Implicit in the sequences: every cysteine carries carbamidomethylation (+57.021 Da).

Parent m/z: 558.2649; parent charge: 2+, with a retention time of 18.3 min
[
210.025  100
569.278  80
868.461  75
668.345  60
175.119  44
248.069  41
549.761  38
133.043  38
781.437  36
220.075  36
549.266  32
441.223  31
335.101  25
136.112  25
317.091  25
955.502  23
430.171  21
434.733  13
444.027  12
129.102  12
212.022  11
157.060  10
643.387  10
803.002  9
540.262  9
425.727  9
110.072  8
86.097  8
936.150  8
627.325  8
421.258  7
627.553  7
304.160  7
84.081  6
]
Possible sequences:
- CSSLVQHER | high
Modifications: only the fixed ones | Calculated monoisotopic mass: 1114.5189 Da | Precursor mass error: -3.3 ppm | Backbone bonds with an ion: 8 of 8 | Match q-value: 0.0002 | Protein's organism: Homo sapiens
Labelled peaks:
[
210.025  100 n/a
569.278  80 y(4)
868.461  75 y(7)
668.345  60 y(5)
175.119  44 y(1)
248.069  41 b(2)
549.761  38 n/a
133.043  38 a(1)
781.437  36 y(6)
220.075  36 a(2)
549.266  32 prec-H2O^2
441.223  31 y(3)
335.101  25 b(3)
136.112  25 n/a
317.091  25 b(3)-H2O
955.502  23 y(8)
430.171  21 b(4)-H2O
434.733  13 y(7)^2
444.027  12 n/a
129.102  12 n/a
212.022  11 n/a
157.060  10 n/a
643.387  10 n/a
803.002  9 n/a
540.262  9 n/a
425.727  9 y(7)-H2O^2
110.072  8 immonium H
86.097  8 immonium L/I
936.150  8 n/a
627.325  8 n/a
421.258  7 n/a
627.553  7 n/a
304.160  7 y(2)
84.081  6 n/a
]

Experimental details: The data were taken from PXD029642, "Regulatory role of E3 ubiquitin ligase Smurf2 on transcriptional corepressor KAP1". The sample analysed here came from Homo sapiens. The sample: strain: HEK293T; material: cells; genotype: FLAG-KAP1 overexpression. Enzyme: trypsin. Fragmentation by HCD; spectra measured on Q Exactive.